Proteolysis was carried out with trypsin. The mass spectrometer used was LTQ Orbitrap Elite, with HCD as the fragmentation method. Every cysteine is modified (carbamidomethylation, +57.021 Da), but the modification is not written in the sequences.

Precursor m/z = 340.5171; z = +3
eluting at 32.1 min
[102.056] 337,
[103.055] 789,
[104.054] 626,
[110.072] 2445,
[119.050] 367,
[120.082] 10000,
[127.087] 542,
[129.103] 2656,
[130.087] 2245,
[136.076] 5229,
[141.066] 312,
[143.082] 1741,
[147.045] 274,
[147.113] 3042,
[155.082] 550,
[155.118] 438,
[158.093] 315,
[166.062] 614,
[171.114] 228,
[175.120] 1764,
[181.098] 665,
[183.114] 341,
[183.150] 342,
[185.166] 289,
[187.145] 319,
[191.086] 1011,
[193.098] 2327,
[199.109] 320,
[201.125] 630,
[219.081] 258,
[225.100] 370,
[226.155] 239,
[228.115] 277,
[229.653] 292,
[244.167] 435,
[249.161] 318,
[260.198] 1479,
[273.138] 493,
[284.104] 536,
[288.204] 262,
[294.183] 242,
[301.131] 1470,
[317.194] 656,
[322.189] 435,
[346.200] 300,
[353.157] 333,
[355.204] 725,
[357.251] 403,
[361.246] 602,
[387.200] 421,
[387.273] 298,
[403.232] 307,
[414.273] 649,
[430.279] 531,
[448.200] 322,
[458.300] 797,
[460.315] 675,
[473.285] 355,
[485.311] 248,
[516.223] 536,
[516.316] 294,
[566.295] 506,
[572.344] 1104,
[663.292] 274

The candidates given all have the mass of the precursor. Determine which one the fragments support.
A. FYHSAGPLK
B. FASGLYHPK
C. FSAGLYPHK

Option A: FYHSAGPLK.

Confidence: 99%
Peak annotations: {"110.072": "H immonium", "120.082": "F immonium", "127.087": "internal-GP-CO", "129.103": "y1-H2O", "130.087": "y1-NH3", "136.076": "Y immonium", "147.113": "y1", "155.082": "internal-GP", "225.100": "internal-HS", "260.198": "y2", "273.138": "internal-YH-CO", "301.131": "internal-YH", "346.200": "y7-H2O++", "353.157": "internal-HSAG", "355.204": "y7++", "357.251": "y3", "414.273": "y4", "448.200": "b3", "485.311": "y5", "572.344": "y6", "663.292": "b6"}